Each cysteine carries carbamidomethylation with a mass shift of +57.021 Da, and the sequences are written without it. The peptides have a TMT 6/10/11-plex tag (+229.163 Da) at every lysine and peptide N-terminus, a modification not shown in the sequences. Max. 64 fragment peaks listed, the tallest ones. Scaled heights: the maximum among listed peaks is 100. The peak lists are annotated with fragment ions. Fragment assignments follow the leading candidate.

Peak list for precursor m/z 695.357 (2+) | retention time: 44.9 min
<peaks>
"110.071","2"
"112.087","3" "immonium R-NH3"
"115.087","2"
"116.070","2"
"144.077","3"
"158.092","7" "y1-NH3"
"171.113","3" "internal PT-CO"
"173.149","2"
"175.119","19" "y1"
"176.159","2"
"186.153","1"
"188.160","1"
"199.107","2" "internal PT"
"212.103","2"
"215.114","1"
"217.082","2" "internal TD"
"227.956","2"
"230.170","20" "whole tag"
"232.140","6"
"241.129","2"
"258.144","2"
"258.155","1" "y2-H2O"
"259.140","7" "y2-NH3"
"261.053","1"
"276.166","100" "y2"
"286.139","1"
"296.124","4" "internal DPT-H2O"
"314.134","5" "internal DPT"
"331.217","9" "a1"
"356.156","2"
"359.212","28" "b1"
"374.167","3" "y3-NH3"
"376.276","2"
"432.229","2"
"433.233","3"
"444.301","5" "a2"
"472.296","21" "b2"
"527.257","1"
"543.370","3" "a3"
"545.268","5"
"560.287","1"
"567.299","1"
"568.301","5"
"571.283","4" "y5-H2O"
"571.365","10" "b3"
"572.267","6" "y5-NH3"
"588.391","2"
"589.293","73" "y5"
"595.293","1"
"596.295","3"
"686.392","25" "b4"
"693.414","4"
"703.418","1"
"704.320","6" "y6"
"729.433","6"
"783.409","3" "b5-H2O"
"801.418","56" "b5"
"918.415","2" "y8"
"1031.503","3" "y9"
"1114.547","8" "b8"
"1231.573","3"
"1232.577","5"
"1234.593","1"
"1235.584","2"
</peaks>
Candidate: ELVDDPTDTR (very strong, 99%)
Mods: only the fixed ones
Chemical formula: C55[13C]4H97N14[15N]O23
Monoisotopic mass: 1388.6986 Da
Explained intensity: 84%
Bonds covered: 7 of 9
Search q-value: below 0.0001
Neutral mass: 1388.699 Da

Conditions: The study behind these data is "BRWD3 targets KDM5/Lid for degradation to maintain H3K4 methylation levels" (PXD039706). Sample: Drosophila melanogaster. Sample conditions: material: embryos; time: 18-24 h after egg laying; extract: anti-HA immunoprecipitation; mixed conditions: BRWD3-HA IP and Oregon-R control IP, 3 replicates each. The protease used was trypsin. Spectra were recorded on Orbitrap Fusion using HCD fragmentation.